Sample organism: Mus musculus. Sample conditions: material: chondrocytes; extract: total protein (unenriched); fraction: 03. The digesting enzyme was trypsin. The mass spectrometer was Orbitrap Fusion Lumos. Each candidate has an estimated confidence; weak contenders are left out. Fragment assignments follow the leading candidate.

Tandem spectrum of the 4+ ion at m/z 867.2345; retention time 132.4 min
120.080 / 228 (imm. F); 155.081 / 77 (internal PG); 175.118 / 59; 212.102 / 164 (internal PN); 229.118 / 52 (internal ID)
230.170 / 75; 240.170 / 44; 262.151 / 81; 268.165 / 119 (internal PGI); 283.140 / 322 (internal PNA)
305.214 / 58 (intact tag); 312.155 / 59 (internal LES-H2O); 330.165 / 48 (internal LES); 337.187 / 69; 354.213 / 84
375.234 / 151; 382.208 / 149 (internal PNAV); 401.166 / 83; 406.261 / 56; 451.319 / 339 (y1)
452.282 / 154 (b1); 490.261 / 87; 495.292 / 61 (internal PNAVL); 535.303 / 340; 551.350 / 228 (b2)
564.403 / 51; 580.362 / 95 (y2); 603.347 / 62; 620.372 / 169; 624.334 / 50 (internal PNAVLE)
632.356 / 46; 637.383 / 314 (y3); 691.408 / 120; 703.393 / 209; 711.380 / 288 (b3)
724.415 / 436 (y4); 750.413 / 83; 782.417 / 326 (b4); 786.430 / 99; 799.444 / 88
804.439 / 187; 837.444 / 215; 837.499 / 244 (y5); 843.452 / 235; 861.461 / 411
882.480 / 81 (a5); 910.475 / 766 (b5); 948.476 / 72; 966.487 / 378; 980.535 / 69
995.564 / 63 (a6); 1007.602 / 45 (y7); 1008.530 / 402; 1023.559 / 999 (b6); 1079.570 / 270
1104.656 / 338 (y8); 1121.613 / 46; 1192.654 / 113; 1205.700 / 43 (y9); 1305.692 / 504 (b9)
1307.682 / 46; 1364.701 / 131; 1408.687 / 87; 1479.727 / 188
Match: [TMTpro]-FVC[Carbamidomethyl]AQLPNAVLESISVIDTPGILSGEK[TMTpro]
How sure: very high, 99%
Modifications: a TMTpro tag on the N-terminus, carbamidomethylation on C3 and a TMTpro tag on K27
Theoretical neutral mass: 3464.9086 Da
Matched intensity: 58%
Protein: EH domain-containing protein 3 (Ehd3, Q9QXY6)
Position in protein: 136-162
Organism: Mus musculus
Residues whose order the peaks leave open: P7-A9, V10-D18, G21-I22